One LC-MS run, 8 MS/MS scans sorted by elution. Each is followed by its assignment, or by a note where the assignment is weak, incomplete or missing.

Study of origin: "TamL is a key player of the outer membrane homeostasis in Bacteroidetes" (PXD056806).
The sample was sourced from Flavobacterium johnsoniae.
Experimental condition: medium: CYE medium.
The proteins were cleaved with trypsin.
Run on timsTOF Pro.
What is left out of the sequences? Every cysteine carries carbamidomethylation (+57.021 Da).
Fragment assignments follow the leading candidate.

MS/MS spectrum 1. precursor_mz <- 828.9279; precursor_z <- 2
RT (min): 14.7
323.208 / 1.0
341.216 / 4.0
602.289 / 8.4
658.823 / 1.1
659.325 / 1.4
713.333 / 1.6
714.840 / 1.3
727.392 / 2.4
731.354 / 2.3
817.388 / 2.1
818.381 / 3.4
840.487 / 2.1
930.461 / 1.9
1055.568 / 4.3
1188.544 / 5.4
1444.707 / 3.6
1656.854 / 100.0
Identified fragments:
602.289 y5
817.388 y7 +SQ
930.461 y8 +I
1188.544 y10 +EE
658.823 y11++ +K
1444.707 y12 +Q
341.216 b3 +LVQ
727.392 b6 +KEE
840.487 b7 +I
1055.568 b9 +SQ
323.208 b3-H2O
1656.854 parent
659.325 y11++ isotope
Peptide call: LVQKEEISQPSENR
Confidence: 90%

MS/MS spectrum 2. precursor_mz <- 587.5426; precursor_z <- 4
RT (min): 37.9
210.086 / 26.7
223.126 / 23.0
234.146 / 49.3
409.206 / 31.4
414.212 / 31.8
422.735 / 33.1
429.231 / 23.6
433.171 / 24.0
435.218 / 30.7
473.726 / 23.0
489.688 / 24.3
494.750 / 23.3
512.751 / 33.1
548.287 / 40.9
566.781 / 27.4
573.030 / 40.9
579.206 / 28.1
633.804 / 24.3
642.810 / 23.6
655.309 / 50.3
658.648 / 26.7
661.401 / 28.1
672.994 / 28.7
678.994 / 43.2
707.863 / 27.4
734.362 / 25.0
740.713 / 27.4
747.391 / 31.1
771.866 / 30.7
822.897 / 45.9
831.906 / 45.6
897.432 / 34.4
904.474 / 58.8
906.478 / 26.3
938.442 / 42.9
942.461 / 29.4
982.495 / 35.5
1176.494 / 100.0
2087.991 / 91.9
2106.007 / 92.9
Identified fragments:
234.146 y2 +SK
435.218 y4 +NS
904.474 y8
642.810 y11++ +QHN(deam)
831.906 y14++ +SYK
655.309 y17+++ +TAE
678.994 y18+++ +A
2106.007 y19 +A
734.362 b21+++
633.804 y11-H2O++
822.897 y14-H2O++
2087.991 y19-H2O
Peptide call: AGLAATAESYKQHN(deam)QDLINSSK
Confidence: 60%
Could also be: AGLAATAESYKQ(deam)HNQDLINSSK, probability 25%
The doubt is over which residue is modified.

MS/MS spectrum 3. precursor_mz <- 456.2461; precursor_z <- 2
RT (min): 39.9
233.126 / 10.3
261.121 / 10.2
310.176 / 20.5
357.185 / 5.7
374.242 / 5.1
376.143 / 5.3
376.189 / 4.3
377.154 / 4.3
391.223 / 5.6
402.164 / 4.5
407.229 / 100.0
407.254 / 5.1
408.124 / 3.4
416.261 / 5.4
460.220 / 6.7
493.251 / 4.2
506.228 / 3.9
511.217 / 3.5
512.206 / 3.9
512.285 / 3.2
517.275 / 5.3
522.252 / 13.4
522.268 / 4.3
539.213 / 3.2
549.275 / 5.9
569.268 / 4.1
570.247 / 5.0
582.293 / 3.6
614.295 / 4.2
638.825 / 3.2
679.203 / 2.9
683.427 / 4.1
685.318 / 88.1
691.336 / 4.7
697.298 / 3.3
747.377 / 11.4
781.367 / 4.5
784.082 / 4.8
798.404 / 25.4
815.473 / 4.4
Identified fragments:
310.176 y2 +YK
407.229 y3 +P
522.252 y4 +D
685.318 y5 +Y
798.404 y6 +I
747.377 b6-H2O
261.121 internal PY
539.213 internal YDPY
Peptide call: LIYDPYK
Confidence: 99%

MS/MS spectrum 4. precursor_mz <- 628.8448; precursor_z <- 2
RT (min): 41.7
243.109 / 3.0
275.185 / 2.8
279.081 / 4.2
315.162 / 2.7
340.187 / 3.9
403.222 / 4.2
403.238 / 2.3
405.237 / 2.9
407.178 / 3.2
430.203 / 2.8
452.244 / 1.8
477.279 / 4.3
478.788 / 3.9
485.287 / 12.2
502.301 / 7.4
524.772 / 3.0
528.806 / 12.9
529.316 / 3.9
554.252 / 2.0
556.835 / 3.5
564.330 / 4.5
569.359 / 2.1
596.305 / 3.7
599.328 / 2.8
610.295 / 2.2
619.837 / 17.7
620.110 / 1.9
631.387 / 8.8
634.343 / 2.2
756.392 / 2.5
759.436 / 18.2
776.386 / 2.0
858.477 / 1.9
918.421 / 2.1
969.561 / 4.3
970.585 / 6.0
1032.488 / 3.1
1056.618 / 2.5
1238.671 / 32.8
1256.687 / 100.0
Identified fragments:
403.222 y3 +EVR
502.301 y4 +V
759.436 y6 +EK
969.561 y8 +PI
485.287 y8++
1056.618 y9 +S
528.806 y9++
564.330 y10++ +A
619.837 parent-H2O++
1256.687 parent
340.187 internal PIE
Peptide call: EASPIEKVEVR
Confidence: 99%

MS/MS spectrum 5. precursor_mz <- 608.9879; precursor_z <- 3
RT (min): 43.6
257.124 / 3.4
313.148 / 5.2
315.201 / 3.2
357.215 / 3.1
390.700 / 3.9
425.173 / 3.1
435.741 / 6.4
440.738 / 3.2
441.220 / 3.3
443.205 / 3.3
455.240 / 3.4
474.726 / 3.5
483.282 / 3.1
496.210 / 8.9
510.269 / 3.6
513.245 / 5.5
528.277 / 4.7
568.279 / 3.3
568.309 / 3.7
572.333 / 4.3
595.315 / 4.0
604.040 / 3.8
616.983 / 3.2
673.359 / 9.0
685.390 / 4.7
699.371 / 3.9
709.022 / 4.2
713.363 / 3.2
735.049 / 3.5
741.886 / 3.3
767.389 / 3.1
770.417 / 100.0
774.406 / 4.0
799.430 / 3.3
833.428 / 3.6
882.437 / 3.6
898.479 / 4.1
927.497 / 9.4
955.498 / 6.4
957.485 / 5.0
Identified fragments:
673.359 y7
770.417 y8 +P
898.479 y9 +Q
955.498 y10 +G
741.886 y16++
685.390 b8
799.430 b9 +N
927.497 b11 +AG
440.738 y9-H2O++
441.220 y9-NH3++
257.124 internal AAN
357.215 internal GVSI
Peptide call: VSGVSIAANAGQPGSAST(-h2o)IR
Confidence: 15%
Could also be: VSGVSIAANAGQPGSAS(-h2o)TIR, probability 10%; VSGVSIAANAGQPGS(-h2o)ASTIR, probability 10%
The doubt is over which residue is modified.

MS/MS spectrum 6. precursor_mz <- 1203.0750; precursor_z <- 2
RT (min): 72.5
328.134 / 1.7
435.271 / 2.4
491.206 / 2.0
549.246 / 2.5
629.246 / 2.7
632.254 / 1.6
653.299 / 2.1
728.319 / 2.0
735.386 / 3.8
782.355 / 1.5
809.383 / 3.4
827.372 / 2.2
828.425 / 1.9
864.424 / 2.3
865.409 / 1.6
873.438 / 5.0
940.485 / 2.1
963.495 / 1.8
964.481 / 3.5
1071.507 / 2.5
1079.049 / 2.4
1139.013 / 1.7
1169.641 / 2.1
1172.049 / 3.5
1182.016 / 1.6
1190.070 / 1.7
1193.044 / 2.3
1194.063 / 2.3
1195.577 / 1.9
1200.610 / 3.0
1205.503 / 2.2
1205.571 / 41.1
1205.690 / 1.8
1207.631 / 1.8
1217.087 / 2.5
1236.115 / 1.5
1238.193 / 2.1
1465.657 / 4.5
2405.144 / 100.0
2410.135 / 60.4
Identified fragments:
435.271 y3 +IFR
735.386 y6 +AND
864.424 y7 +E
963.495 y8 +V
1205.571 y10 +QN
1465.657 y12 +ME
728.319 b7
940.485 b9 +VL
1071.507 b10 +M
809.383 b8-H2O
1194.063 parent-H2O++
2405.144 parent
Peptide call: VVDQN(deam)GNVLMEQNVEANDIFR
Confidence: 55%
Could also be: VVDQNGN(deam)VLMEQNVEANDIFR, probability 20%; VVDQ(deam)NGNVLMEQNVEANDIFR, probability 10%
The doubt is over which residue is modified.

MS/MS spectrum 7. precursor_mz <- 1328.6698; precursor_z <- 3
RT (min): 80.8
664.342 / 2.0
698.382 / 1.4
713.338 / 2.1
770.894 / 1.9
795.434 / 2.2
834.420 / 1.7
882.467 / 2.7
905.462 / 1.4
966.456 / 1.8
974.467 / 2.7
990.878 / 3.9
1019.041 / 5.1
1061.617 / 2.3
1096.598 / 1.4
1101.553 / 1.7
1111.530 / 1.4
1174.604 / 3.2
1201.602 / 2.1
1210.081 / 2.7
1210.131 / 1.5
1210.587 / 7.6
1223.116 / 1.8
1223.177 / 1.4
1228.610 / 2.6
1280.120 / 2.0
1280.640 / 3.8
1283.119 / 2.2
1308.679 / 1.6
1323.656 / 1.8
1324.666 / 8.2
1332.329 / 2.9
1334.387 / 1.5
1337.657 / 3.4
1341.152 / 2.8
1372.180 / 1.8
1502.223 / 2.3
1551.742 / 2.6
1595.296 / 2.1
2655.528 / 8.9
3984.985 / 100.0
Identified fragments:
698.382 y6
795.434 y7 +P
882.467 y8 +S
1096.598 y10 +LT
1308.679 y12 +PN(deam)
1280.120 y24++
664.342 b6
834.420 b8 +GL
905.462 b9 +A
770.894 b15++
974.467 b18++ +PFY
1551.742 b30++
1595.296 b31++ +S
Peptide call: TTVTNFGLAHVANVDPFYNTALAGSNPN(deam)LTSPLSFGFK
Confidence: 70%
Could also be: TTVTNFGLAHVANVDPFYN(deam)TALAGSNPNLTSPLSFGFK, probability 10%
The doubt is over which residue is modified.

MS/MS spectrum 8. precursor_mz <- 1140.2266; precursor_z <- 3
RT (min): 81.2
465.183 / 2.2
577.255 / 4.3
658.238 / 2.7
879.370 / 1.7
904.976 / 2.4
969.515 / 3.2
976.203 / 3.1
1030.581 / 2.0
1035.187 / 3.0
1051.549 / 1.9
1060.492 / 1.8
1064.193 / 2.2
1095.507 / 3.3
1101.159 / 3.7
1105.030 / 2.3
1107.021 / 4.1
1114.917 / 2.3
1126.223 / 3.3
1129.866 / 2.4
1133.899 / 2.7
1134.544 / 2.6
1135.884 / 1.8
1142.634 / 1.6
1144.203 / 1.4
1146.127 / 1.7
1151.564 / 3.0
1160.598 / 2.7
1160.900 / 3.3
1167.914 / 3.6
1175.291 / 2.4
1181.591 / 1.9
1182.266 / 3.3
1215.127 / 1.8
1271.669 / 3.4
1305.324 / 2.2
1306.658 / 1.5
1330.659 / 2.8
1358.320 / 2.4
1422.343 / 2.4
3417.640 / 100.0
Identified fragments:
904.976 y14++
969.515 y15++ +E
1306.658 y21++
577.255 b5
1133.899 parent-H2O+++
3417.640 parent
Peptide call: NDSFLNDANNVLYESAYYNQWLLRPEIR with an M+1 precursor
Confidence: 60%